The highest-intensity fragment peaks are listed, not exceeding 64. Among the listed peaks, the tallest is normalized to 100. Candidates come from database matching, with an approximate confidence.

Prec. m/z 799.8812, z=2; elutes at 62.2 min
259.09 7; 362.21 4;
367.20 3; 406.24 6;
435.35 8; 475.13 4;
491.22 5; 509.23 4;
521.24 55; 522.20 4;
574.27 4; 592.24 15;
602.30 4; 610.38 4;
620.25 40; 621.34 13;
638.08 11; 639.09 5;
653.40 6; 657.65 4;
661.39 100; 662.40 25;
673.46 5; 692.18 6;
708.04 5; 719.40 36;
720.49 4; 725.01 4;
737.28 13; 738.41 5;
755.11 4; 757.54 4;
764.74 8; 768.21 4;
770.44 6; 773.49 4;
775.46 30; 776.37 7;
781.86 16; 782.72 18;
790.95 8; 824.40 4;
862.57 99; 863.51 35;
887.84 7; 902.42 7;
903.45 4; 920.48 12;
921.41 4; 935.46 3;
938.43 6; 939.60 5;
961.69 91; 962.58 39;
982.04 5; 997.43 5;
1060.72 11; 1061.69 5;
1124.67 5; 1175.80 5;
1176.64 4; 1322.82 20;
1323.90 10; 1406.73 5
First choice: no reliable match
Neutral mass: 1597.748 Da

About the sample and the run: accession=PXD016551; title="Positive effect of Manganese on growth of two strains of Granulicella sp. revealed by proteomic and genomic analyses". Origin (species): Granulicella sp. Sample conditions: strain: WH15; genome: CP042596; material: cells (cytosolic protein extract); time: day 4 of growth; medium: PSYL5 medium. Proteins were subjected to digestion with trypsin. The measurements used LTQ Orbitrap Velos as the mass spectrometer and CID for fragmentation. Fragments were measured at unit resolution, so match them within 0.5 m/z.